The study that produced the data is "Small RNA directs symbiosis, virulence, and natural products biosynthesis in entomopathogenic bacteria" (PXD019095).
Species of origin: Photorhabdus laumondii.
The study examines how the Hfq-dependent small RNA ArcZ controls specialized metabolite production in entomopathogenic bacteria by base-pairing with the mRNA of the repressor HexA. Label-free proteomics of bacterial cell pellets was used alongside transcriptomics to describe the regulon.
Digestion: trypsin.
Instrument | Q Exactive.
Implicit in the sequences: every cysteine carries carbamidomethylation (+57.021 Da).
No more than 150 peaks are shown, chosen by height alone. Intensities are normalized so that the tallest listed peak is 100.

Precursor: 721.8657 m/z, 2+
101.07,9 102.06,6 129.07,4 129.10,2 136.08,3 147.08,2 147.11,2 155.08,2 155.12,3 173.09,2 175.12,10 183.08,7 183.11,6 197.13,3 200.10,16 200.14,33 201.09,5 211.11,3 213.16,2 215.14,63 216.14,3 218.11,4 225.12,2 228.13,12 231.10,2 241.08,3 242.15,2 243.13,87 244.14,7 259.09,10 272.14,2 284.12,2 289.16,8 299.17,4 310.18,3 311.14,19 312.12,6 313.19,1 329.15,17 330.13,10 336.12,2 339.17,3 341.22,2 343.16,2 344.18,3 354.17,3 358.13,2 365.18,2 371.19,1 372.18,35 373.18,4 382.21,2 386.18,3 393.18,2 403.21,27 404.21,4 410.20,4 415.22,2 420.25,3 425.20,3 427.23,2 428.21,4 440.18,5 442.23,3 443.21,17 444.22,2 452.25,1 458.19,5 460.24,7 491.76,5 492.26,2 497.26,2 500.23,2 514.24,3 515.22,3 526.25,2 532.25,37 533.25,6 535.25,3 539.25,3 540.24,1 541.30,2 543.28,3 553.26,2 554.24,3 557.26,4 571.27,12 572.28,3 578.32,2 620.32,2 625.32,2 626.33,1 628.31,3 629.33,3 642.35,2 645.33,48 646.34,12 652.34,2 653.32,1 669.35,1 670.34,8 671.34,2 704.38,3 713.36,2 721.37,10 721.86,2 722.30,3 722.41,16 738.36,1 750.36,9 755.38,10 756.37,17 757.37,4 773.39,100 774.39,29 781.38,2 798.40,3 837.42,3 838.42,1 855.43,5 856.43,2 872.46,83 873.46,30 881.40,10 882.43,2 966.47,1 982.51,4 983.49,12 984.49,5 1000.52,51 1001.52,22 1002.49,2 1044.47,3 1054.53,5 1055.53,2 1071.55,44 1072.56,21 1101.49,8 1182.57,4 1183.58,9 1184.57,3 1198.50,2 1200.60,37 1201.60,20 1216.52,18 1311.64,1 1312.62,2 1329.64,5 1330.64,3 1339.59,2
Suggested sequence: LEEAQVQLENNR
Reliability: 99%
Modified residues: none
Elemental formula: C59H99N19O23
Error: +0.5 ppm
Intensity explained: 81%
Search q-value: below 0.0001
Species: Photorhabdus laumondii
Precursor neutral mass: 1441.717 Da
Residues the ladder does not order: none
Peak identities: 773.39: y6, 243.13: b2, 872.46: y7, 215.14: a2, 1000.52: y8, 645.33: y5, 1071.55: y9, 1200.60: y10, 532.25: y4, 372.18: b3, 873.46: y7+i, 774.39: y6+i, 403.21: y3, 1001.52: y8+i, 1072.56: y9+i, 1201.60: y10+i, 311.14: internal EAQ-H2O, 756.37: y6-NH3, 443.21: b4, 329.15: internal EAQ, 200.10: internal AQ, 646.34: y5+i, 983.49: y8-NH3, 571.27: b5, 259.09: internal EE, 330.13: internal EEA, 755.38: y6-H2O, 175.12: y1, 1183.58: y10-NH3, 101.07: Q immonium, 670.34: b6, 289.16: y2, 244.14: b2+i, 183.08: internal EA-H2O, 533.25: y4+i, 102.06: E immonium, 312.12: internal EEA-H2O, 491.76: y8-H2O^2, 458.19: internal EEAQ, 1054.53: y9-NH3, 201.09: internal EA, 984.49: y8-NH3+i, 1329.64: y11, 855.43: y7-NH3, 373.18: b3+i, 299.17: internal AQV, 757.37: y6-NH3+i, 404.21: y3+i, 428.21: internal EAQV, 982.51: y8-H2O, 216.14: a2+i, 798.40: b7, 554.24: b5-NH3, 241.08: internal EE-H2O, 572.28: b5+i, 354.17: b3-H2O, 1184.57: y10-NH3+i, 425.20: b4-H2O, 514.24: y4-H2O, 543.28: a5, 628.31: y5-NH3, 386.18: y3-NH3, 1330.64: y11+i, 344.18: a3, 515.22: y4-NH3, 444.22: b4+i, 415.22: a4, 242.15: internal QL, 671.34: b6+i, 721.86: p^2, 1055.53: y9-NH3+i, 1312.62: y11-NH3, 492.26: y8-H2O^2+i, 781.38: b7-NH3, 553.26: b5-H2O, 173.09: internal EA-CO, 642.35: a6, 652.34: b6-H2O, 341.22: internal VQL, 272.14: y2-NH3, 225.12: b2-H2O, 427.23: internal AQVQ, 856.43: y7-NH3+i, 231.10: internal EE-CO, 371.19: internal QLE, 1311.64: y11-H2O
Probable second peptide in the scan: NIDGYMGDSATTAK/2 at m/z 722.32, with 147.11: y1, 228.13: b2, 343.16: b3, 420.25: y4, 578.32: y6, 750.36: y8, 881.40: y9, 1044.47: y10, 1101.49: y11, 1216.52: y12